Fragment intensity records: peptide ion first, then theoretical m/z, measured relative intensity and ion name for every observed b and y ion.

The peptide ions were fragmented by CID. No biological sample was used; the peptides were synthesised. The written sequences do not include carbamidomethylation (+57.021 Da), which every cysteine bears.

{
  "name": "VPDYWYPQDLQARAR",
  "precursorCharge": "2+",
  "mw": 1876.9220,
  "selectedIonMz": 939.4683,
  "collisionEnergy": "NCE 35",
  "m_z": [527.791, 601.353, 609.323, 661.298, 702.363, 714.437, 783.894, 816.894, 824.361, 829.464, 841.408, 852.412, 889.934, 921.414, 1054.575, 1164.500, 1217.639, 1703.818],
  "ab": [0.030, 0.020, 0.030, 0.030, 0.030, 0.240, 1.000, 0.020, 0.070, 0.010, 0.300, 0.010, 0.080, 0.330, 0.060, 0.090, 0.010, 0.020],
  "ion": ["y9++", "y5", "y10++", "b5", "y11++", "y6", "y12++", "b13++", "b6", "y7", "y13++", "b14++", "y14++", "b7", "y9", "b9", "y10", "b14"]
}

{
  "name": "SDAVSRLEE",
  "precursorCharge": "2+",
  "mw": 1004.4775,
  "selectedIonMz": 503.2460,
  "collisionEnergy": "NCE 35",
  "m_z": [148.060, 203.066, 274.103, 277.103, 317.164, 365.198, 373.172, 390.187, 402.217, 429.719, 460.204, 546.288, 616.305, 633.320, 729.389, 732.389, 803.426, 858.432],
  "ab": [0.178, 0.100, 0.200, 0.089, 0.022, 0.056, 0.355, 0.144, 0.122, 0.256, 0.144, 0.100, 0.522, 1.000, 0.211, 0.822, 0.122, 0.400],
  "ion": ["y1", "b2", "b3", "y2", "y5++", "b7++", "b4", "y3", "y7++", "b8++", "b5", "y4", "b6", "y5", "b7", "y6", "y7", "b8"]
}

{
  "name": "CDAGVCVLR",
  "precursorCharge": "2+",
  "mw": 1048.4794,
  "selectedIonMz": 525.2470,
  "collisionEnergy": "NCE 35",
  "m_z": [175.119, 276.065, 288.203, 347.102, 387.271, 404.123, 503.192, 547.302, 646.370, 663.223, 703.392, 762.291, 774.429, 875.375, 889.456],
  "ab": [0.070, 0.300, 0.180, 0.440, 0.160, 0.120, 0.360, 1.000, 0.230, 0.040, 0.700, 0.080, 0.650, 0.090, 0.040],
  "ion": ["y1", "b2", "y2", "b3", "y3", "b4", "b5", "y4", "y5", "b6", "y6", "b7", "y7", "b8", "y8"]
}

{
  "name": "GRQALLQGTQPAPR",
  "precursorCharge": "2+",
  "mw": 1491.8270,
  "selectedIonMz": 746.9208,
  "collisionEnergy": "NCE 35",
  "m_z": [214.130, 272.172, 342.188, 343.209, 384.230, 412.741, 413.226, 427.728, 440.262, 463.264, 484.270, 526.310, 527.294, 540.812, 568.320, 575.820, 576.330, 611.339, 639.394, 640.359, 659.865, 669.368, 718.410, 726.389, 767.452, 824.474, 854.448, 925.521, 967.532, 1053.580, 1080.616, 1150.633, 1151.653, 1221.670, 1279.712, 1318.723],
  "ab": [0.049, 0.146, 0.098, 0.049, 0.024, 0.024, 0.098, 0.037, 0.646, 0.024, 0.049, 0.159, 0.061, 0.073, 0.171, 0.085, 0.037, 0.110, 0.219, 0.122, 0.049, 0.183, 0.146, 1.000, 0.244, 0.085, 0.720, 0.171, 0.817, 0.829, 0.427, 0.037, 0.366, 0.585, 0.561, 0.122],
  "ion": ["b2", "y2", "b3", "y3", "b7++", "b8++", "b4", "y8++", "y4", "b9++", "y9++", "b5", "b10++", "y10++", "y5", "b11++", "y11++", "b12++", "b6", "y12++", "b13++", "y6", "y13++", "y7", "b7", "b8", "y8", "b9", "y9", "b10", "y10", "b11", "y11", "b12", "y12", "b13"]
}

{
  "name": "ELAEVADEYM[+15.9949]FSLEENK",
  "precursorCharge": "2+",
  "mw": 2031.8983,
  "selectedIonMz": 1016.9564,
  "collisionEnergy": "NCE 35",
  "m_z": [314.171, 390.198, 443.214, 519.241, 542.282, 613.319, 632.325, 710.800, 719.357, 728.346, 746.319, 795.853, 857.389, 860.375, 866.425, 895.893, 952.435, 1167.487, 1176.524, 1305.567, 1314.556, 1401.588, 1420.594, 1491.631, 1514.672, 1590.699, 1643.714, 1719.742, 1772.757, 1790.779, 1886.800],
  "ab": [0.020, 0.170, 0.080, 0.390, 0.140, 0.220, 0.300, 0.090, 0.610, 0.090, 0.030, 0.070, 0.210, 0.160, 0.580, 0.170, 0.070, 0.240, 0.780, 0.330, 0.300, 0.170, 0.870, 1.000, 0.180, 0.310, 0.230, 0.050, 0.100, 0.030, 0.070],
  "ion": ["b3", "y3", "b4", "y4", "b5", "b6", "y5", "y11++", "y6", "b7", "y12++", "y13++", "b8", "y14++", "y7", "y15++", "y16++", "b10", "y9", "y10", "b11", "b12", "y11", "y12", "b13", "y13", "b14", "y14", "b15", "y15", "b16"]
}

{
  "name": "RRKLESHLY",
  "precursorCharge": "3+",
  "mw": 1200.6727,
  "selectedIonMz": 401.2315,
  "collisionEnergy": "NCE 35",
  "m_z": [182.081, 295.165, 342.219, 381.195, 385.735, 432.224, 445.243, 454.265, 510.807],
  "ab": [0.120, 0.170, 0.040, 0.010, 0.120, 0.010, 0.110, 1.000, 0.690],
  "ion": ["y1", "y2", "b5++", "y6++", "b6++", "y3", "y7++", "b7++", "b8++"]
}